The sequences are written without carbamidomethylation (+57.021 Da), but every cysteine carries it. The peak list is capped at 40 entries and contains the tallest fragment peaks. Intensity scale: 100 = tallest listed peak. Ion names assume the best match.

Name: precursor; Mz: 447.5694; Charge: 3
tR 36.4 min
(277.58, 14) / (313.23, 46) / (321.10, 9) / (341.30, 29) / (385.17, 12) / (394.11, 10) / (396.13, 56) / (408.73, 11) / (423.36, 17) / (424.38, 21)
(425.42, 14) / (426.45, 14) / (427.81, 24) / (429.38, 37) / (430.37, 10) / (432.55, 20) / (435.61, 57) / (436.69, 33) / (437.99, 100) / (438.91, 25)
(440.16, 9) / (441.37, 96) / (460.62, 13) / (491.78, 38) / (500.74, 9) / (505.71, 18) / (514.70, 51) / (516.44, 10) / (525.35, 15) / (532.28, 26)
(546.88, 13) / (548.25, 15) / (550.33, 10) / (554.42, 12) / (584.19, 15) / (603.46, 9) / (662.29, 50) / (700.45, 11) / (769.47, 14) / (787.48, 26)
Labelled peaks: y4 441.37, b9^2 514.70, y3 313.23, b7 787.48, y4-H2O 423.36, y10^2 546.88, y5 554.42, b3 or b7-H2O^2 385.17, b6 700.45
Suggested sequence: FTK(+8.01)EDASIQGAR(+10.01), very high
Molecular formula: C44[13C]12H91N11[15N]6O20; Mass error: +0.9 ppm; Matched intensity: 28%; Backbone bonds with an ion: 5 of 11; Protein match: Glutamate synthase, small subunit (gltD, A0A0H3K6D0); Organism: Staphylococcus aureus; Measured neutral mass: 1339.686 Da

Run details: organism=Staphylococcus aureus subsp. aureus str. Newman. The peptides result from digestion with trypsin. MS2 fragmentation method: CID. Fragment tolerance: 0.5 m/z.